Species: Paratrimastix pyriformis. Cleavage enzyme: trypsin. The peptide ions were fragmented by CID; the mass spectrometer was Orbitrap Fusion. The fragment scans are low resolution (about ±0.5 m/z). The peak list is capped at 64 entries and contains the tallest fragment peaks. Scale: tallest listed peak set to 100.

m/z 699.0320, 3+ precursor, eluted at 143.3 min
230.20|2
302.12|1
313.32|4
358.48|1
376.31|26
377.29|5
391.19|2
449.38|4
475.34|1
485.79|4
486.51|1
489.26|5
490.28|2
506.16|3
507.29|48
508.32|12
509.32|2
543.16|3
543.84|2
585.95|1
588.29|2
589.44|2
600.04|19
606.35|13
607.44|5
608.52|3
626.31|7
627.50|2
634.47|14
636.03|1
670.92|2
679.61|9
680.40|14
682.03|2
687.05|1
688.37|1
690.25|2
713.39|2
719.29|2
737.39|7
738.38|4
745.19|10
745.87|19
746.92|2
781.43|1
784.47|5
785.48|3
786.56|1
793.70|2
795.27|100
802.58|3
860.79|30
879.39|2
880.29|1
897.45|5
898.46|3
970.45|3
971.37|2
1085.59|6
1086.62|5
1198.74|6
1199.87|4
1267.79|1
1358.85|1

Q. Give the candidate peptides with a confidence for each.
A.
#1 (tmt)-EGPISAWDIC(cam)MVMK(tmt) (0.99)

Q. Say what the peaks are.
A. 795.27 [b12 2+], 507.29 [y2], 860.79 [b13 2+], 376.31 [y1], 600.04 [b9 2+], 606.35 [y3], 508.32 [y2 isotope], 745.19 [b11 2+], 679.61 [b10 2+], 737.39 [y4], 626.31 [b4], 1085.59 [b8], 1198.74 [b9], 377.29 [y1 isotope], 897.45 [y5], 489.26 [y2-H2O], 784.47 [b6], 607.44 [y3 isotope], 1086.62 [b8 isotope], 449.38 [y5 2+], 1199.87 [b9 isotope], 738.38 [y4 isotope], 485.79 [b7 2+], 898.46 [y5 isotope], 970.45 [b7], 785.48 [b6 isotope], 670.92 [b10-H2O 2+], 588.29 [y3-H2O], 971.37 [b7 isotope], 490.28 [y2-H2O isotope], 627.50 [b4 isotope]